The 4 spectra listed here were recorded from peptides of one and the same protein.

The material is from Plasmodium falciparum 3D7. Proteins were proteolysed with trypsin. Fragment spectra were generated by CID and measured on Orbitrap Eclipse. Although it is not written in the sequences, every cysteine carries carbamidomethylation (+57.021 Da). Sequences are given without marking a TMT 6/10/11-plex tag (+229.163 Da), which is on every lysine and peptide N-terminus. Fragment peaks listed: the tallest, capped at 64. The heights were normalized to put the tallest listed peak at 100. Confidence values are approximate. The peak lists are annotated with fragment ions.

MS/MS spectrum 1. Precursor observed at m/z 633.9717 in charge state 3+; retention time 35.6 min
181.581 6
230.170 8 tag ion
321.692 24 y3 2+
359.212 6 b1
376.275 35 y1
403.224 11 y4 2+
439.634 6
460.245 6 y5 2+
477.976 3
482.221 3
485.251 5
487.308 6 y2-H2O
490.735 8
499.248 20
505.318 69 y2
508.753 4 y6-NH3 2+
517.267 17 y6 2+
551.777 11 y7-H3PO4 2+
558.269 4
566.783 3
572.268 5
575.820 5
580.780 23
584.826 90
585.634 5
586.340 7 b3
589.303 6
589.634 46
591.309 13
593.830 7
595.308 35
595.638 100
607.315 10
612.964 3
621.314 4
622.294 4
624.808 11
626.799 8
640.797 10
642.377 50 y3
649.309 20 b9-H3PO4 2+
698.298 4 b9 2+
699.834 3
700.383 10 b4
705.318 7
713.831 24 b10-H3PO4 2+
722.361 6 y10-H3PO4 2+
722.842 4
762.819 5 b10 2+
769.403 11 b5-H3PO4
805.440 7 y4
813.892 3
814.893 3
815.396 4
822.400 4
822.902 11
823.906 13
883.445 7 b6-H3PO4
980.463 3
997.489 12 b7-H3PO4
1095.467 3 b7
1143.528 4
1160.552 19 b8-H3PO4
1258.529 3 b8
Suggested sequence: ELNNS[+79.9663]NNYHEK
Match confidence: 0.99

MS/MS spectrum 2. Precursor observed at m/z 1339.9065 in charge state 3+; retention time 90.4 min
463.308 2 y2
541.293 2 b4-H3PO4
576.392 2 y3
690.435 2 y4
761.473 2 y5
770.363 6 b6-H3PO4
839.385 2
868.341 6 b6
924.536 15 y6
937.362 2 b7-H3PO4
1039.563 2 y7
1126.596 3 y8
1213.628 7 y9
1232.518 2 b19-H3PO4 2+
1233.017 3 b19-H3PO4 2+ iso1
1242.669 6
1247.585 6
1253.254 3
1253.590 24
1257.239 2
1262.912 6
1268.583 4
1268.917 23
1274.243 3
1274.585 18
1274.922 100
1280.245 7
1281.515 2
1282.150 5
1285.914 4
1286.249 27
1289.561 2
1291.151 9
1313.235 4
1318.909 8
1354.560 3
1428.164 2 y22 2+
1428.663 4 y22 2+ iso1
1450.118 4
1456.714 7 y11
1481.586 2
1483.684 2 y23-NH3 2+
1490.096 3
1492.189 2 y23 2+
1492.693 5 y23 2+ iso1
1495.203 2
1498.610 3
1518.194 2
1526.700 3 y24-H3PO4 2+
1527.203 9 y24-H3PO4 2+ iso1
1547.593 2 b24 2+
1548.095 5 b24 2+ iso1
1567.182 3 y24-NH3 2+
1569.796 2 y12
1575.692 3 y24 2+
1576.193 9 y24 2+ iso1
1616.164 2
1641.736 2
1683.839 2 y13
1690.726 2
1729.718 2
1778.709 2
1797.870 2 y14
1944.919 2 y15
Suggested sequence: GANS[+79.9663]NDS[+79.9663]QRNYNFSEM[+15.9949]NNINESSDYANLSK
Match confidence: 0.85
Other possibilities: GANS[+79.9663]NDSQRNYNFS[+79.9663]EM[+15.9949]NNINESSDYANLSK (prob. 0.15)
These differ only in where the modification sits.

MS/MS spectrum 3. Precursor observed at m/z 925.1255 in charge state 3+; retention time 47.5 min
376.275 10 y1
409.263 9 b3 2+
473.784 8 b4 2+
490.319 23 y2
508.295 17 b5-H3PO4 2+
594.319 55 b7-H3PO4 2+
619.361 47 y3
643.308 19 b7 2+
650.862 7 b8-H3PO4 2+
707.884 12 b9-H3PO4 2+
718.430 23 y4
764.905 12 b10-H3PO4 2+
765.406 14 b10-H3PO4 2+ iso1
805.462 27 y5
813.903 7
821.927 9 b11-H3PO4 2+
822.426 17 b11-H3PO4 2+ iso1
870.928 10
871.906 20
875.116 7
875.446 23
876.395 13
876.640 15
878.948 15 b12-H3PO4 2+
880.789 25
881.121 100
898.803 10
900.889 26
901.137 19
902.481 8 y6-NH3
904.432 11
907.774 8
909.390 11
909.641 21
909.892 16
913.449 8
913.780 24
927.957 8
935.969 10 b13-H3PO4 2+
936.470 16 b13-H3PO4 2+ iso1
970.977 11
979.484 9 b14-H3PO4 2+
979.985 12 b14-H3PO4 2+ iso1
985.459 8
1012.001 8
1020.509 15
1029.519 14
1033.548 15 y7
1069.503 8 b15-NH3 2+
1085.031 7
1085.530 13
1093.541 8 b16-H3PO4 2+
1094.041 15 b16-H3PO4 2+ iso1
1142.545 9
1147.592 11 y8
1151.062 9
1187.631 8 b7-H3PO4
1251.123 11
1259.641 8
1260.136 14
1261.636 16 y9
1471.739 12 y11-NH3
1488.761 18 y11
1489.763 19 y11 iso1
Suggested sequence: KTEES[+79.9663]GDLNNNNNSVENK
Match confidence: 0.99

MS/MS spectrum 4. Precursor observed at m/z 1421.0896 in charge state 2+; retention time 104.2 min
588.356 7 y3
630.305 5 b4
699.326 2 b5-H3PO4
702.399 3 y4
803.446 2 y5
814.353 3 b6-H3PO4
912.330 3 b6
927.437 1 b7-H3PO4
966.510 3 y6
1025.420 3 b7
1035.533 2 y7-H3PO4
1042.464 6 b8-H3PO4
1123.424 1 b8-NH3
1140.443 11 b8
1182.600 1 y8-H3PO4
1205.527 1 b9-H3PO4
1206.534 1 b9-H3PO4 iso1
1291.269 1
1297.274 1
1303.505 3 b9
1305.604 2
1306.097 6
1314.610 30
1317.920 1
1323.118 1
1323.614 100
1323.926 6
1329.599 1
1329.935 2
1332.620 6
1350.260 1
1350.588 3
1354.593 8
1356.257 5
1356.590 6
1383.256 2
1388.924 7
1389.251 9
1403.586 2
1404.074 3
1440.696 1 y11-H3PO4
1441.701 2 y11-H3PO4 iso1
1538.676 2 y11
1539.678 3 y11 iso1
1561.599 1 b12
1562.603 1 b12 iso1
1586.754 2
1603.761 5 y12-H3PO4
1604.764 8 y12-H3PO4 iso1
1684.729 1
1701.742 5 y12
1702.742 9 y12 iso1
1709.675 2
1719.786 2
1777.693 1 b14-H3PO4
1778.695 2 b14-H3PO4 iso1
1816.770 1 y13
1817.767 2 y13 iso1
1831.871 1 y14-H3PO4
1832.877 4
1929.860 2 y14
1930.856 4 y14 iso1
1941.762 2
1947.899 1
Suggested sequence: NGNDS[+79.9663]DIDYGSNFS[+79.9663]YTNPDK
Match confidence: 0.98

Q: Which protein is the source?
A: Oocyst rupture protein 1, putative (PF3D7_1146600, Q8IHQ2).

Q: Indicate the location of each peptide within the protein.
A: NGNDSDIDYGSNFSYTNPDK (133-152), GANSNDSQRNYNFSEMNNINESSDYANLSK (1048-1077), ELNNSNNYHEK (1221-1231), KTEESGDLNNNNNSVENK (1238-1255).

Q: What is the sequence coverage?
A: 79 of the 1301 residues, or 6%.